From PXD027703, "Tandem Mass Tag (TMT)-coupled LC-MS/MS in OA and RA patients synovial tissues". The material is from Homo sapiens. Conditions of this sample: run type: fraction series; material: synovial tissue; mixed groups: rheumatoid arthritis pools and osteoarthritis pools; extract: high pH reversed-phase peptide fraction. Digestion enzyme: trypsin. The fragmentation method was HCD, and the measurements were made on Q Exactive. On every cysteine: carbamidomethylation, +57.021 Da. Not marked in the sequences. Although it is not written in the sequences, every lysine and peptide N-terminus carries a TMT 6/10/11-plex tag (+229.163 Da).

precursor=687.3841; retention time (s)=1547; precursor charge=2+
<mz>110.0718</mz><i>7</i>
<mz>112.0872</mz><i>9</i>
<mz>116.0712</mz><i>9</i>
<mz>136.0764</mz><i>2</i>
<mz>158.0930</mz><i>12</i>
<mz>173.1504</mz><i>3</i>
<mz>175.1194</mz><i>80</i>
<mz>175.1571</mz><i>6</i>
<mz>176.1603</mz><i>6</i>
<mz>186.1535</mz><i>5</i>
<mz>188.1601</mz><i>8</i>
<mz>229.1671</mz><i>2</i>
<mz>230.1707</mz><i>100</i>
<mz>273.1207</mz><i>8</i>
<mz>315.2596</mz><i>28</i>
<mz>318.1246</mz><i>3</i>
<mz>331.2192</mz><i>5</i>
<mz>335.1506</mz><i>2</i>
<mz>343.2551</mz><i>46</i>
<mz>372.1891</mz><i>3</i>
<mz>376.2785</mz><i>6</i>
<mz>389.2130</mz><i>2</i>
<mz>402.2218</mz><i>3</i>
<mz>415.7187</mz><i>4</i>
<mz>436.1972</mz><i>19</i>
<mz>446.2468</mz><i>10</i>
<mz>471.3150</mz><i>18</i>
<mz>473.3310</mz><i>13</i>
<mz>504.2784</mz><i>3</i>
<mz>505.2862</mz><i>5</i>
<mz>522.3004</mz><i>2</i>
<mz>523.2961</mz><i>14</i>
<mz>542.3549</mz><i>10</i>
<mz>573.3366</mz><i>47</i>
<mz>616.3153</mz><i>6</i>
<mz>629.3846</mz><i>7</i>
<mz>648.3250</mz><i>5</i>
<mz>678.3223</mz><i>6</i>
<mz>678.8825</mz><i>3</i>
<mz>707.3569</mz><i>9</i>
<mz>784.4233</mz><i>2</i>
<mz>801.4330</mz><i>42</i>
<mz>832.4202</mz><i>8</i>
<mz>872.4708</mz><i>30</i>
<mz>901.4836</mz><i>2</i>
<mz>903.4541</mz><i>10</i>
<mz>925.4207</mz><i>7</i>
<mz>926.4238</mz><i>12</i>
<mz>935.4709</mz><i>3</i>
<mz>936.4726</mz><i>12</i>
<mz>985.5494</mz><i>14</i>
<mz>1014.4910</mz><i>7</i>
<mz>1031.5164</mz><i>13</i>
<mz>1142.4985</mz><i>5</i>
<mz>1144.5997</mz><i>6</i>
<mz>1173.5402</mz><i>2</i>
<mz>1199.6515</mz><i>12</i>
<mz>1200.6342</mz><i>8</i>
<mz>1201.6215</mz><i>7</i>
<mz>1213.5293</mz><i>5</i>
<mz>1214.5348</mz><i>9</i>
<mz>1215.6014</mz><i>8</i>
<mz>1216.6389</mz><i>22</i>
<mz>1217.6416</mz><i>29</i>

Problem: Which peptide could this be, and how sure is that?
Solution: LQASGDALVDR
Chance of being right: 99%

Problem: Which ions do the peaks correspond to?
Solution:
ion	m/z
y1+	175.1194
y3+	389.2130
y5+	573.3366
y8+	832.4202
y9+	903.4541
y10+	1031.5164
b1+	343.2551
b2+	471.3150
b3+	542.3549
b4+	629.3846
b6+	801.4330
b7+	872.4708
b8+	985.5494
b10+	1199.6515
y1-NH3+	158.0930
y2-NH3+	273.1207
y3-NH3+	372.1891
y10-NH3+	1014.4910
a1+	315.2596
R-NH3 immonium	112.0872
tag ion	230.1707
Apparently also in the isolation window: TDGFGIDTCR, charge 2, m/z 685.83; its peaks: y2+ 335.1506, y3+ 436.1972, b2+ 446.2468, b5+ 707.3569, y8+ 925.4207, b7+ 935.4709